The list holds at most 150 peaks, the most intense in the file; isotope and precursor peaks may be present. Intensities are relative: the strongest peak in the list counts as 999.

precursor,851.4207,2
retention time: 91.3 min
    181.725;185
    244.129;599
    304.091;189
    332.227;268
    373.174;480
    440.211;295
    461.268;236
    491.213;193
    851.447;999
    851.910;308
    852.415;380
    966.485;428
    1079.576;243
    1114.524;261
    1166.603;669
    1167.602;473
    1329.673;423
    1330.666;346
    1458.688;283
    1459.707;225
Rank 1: SGVEYSLDNLYEGKK [firm]
Mods: none; Formula: C75H116N18O27; Calculated monoisotopic mass: 1700.8257 Da; Precursor mass error: +0.7 ppm; Matched intensity: 59%; Cleavages seen: 7 of 14; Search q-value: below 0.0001; From protein: prephenate dehydrogenase (tyrA, O67636)
Ions assigned: {"332.227": "y3 +GKK", "461.268": "y4 +E", "966.485": "y8", "1079.576": "y9 +L", "1166.603": "y10 +S", "1329.673": "y11 +Y", "1458.688": "y12 +E", "244.129": "b3 +SGV", "373.174": "b4 +E", "1167.602": "y10 iso1", "1330.666": "y11 iso1"}

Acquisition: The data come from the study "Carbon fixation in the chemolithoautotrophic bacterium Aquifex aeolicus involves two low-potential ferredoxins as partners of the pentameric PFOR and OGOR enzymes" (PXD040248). The material is from Aquifex aeolicus. Sample details: strain: VF5; material: cells; medium: SME mineral medium with H2/CO2 and thiosulfate; time: late exponential phase; extract: soluble fraction. Protease used: trypsin. MS2 spectra: HCD, acquired on Q Exactive.